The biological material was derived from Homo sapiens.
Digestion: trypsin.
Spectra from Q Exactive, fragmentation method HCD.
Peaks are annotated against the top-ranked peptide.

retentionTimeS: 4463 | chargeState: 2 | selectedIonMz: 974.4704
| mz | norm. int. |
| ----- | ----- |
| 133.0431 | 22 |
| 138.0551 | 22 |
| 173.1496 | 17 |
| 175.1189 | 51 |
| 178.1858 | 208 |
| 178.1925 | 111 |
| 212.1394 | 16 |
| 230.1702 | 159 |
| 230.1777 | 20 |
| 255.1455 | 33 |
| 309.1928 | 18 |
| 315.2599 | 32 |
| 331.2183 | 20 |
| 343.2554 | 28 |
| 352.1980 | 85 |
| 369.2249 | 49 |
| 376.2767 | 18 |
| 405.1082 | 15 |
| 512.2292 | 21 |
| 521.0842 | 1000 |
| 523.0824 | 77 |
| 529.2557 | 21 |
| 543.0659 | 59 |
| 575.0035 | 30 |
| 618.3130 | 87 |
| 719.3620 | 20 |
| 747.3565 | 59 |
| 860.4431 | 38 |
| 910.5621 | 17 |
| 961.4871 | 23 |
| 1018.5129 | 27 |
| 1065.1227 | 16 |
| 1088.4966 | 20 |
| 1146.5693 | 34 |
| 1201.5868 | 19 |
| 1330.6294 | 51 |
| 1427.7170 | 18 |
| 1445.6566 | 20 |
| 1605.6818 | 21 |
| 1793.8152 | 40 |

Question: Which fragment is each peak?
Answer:
ion	m/z
y1	175.1189
y3	369.2249
y4	529.2557
y9	1088.4966
y10	1201.5868
y11	1330.6294
y12	1445.6566
y13	1605.6818
b1	343.2554
b3	618.3130
b4	747.3565
b5	860.4431
b6	961.4871
b7	1018.5129
b8	1146.5693
y2-NH3	255.1455
y3-NH3	352.1980
y4-NH3	512.2292
a1	315.2599
a4	719.3620
int C[Carbamidomethyl]DE	405.1082
imm(C(cam))	133.0431
whole tag	230.1702

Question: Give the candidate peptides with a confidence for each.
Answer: [TMT6plex]-LC[Carbamidomethyl]DELTGQC[Carbamidomethyl]IC[Carbamidomethyl]PPR (99%)